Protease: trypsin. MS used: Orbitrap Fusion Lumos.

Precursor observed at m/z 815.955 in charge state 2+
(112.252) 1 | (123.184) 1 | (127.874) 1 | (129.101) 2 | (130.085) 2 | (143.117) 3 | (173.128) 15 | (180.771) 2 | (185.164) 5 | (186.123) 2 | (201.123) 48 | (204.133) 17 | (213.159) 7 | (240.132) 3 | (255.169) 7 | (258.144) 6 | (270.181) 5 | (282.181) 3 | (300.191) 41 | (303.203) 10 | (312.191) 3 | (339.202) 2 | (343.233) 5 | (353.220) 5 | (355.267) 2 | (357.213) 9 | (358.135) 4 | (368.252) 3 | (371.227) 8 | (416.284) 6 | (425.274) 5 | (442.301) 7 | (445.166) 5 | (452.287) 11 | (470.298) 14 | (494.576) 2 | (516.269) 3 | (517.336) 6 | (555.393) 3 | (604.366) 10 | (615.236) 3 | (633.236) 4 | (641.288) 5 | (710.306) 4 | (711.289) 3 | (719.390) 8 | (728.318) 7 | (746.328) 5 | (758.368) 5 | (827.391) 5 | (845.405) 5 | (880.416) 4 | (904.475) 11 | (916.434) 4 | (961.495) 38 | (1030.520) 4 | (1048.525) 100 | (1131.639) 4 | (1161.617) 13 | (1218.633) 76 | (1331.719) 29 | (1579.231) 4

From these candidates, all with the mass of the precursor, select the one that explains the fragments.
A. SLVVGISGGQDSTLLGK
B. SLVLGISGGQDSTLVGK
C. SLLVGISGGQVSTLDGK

B fits best. Matched b and y ions stand at 4 for A, 15 for B and 9 for C.

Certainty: firm
Fragment matches:
204.133  y2
303.203  y3
416.284  y4
517.336  y5
604.366  y6
719.390  y7
904.475  y9
961.495  y10
1048.525  y11
1161.617  y12
1218.633  y13
1331.719  y14
201.123  b2
300.191  b3
470.298  b5
129.101  y1-18
130.085  y1-17
186.123  y2-18
1030.520  y11-18
282.181  b3-18
452.287  b5-18
173.128  a2
442.301  a5
185.164  int(LV-28)
213.159  int(LV)
240.132  int(GIS-18)
258.144  int(GIS)
270.181  int(VLG)
358.135  int(GGQD)
371.227  int(LGIS)